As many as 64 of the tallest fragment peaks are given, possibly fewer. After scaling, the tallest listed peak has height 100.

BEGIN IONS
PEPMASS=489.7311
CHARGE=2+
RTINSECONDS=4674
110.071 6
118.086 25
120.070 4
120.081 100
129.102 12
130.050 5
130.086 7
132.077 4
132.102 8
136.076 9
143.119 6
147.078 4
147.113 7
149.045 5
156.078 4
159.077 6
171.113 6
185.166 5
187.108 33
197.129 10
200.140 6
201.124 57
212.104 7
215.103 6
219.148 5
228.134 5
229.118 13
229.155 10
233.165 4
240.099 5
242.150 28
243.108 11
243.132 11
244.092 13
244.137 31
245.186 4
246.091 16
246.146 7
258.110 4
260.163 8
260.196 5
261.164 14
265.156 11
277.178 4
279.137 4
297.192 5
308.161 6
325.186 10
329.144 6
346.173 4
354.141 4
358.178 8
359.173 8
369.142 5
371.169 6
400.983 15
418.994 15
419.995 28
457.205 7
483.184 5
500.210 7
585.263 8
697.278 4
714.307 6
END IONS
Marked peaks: y1 = 118.086, y2 = 265.156, b2 = 215.103, b3 = 329.144, b4 = 457.205, b5 = 585.263, b6 = 714.307, b6-NH3 = 697.278, a2 = 187.108, internal NQQ = 371.169, internal NQQE = 500.210, F immonium = 120.081
Likeliest peptide: DVNQQEFV
Probability: 80%
Other candidates: -
Neutral mass: 977.448 Da

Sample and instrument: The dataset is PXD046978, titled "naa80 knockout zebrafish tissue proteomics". The origin of the sample is Danio rerio. The protease here was trypsin. The fragmentation method was HCD, and the measurements were made on Orbitrap Exploris 480.